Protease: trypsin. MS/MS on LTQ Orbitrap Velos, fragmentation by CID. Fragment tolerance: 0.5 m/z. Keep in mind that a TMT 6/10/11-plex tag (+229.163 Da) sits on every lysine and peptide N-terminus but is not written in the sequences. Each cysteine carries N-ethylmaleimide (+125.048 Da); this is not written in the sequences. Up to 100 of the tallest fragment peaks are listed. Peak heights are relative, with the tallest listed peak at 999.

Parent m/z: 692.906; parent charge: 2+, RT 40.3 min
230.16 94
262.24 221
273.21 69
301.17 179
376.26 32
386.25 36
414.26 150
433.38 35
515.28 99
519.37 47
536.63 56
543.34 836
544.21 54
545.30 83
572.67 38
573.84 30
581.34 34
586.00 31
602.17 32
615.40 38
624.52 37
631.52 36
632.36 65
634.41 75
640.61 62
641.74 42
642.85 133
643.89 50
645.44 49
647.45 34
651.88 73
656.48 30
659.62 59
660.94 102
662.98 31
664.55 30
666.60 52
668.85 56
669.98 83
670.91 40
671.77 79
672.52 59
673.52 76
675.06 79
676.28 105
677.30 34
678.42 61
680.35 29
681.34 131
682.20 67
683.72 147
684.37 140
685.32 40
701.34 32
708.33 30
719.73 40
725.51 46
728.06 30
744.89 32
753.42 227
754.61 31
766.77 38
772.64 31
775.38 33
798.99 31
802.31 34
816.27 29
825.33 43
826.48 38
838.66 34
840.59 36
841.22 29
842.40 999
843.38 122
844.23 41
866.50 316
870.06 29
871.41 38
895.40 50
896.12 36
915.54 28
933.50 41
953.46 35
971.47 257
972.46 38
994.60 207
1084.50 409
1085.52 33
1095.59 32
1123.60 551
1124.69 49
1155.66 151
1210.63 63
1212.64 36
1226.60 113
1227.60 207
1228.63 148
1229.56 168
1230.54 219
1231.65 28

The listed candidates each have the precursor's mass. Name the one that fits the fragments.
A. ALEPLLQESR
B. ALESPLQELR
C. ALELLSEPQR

It is A, ALEPLLQESR. Matched ions (b and y): 15 for A, 9 for B and 8 for C.

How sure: high
Assigned peaks:
- 262.24: y2
- 632.36: y5
- 842.40: y7
- 971.47: y8
- 1084.50: y9
- 301.17: b1
- 414.26: b2
- 543.34: b3
- 753.42: b5
- 866.50: b6
- 994.60: b7
- 1123.60: b8
- 1210.63: b9
- 953.46: y8-H2O
- 273.21: a1
- 386.25: a2
- 515.28: a3
- 1095.59: a8
- 683.72: precursor-H2O++
- 544.21: b3 iso1
- 754.61: b5 iso1
- 843.38: y7 iso1
- 972.46: y8 iso1
- 1085.52: y9 iso1
- 1124.69: b8 iso1